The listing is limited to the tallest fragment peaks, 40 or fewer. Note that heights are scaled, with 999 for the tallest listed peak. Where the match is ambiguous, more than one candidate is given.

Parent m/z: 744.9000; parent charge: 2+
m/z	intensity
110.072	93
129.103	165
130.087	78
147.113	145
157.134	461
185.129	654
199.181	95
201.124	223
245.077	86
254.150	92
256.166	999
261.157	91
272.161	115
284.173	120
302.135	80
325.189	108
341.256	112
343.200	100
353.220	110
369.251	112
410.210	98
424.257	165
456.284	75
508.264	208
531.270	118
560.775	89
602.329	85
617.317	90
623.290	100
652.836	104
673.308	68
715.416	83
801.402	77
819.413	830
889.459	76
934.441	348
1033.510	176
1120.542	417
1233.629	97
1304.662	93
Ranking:
  AIALSVDPVDSHHK: 99%
Formula: C65H105N19O21 | Monoisotopic mass: 1487.7732 Da | Bond coverage: 10 of 13 | Residues the ladder does not order: A1-I2, P8-V9, S11-H12
Fragment matches: 147.113 y1, 284.173 y2, 508.264 y4, 623.290 y5, 819.413 y7, 410.210 y7++, 934.441 y8, 1033.510 y9, 1120.542 y10, 560.775 y10++, 1233.629 y11, 617.317 y11++, 1304.662 y12, 652.836 y12++, 185.129 b2, 256.166 b3, 369.251 b4, 456.284 b5, 129.103 y1-H2O, 130.087 y1-NH3, 801.402 y7-H2O, 157.134 a2, 341.256 a4, 201.124 internal-LS, 254.150 internal-ALS-H2O, 272.161 internal-ALS, 302.135 internal-SVD, 673.308 internal-PVDSHH, 110.072 H immonium

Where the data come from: Proteins were proteolysed with trypsin. Setup: Q Exactive, HCD.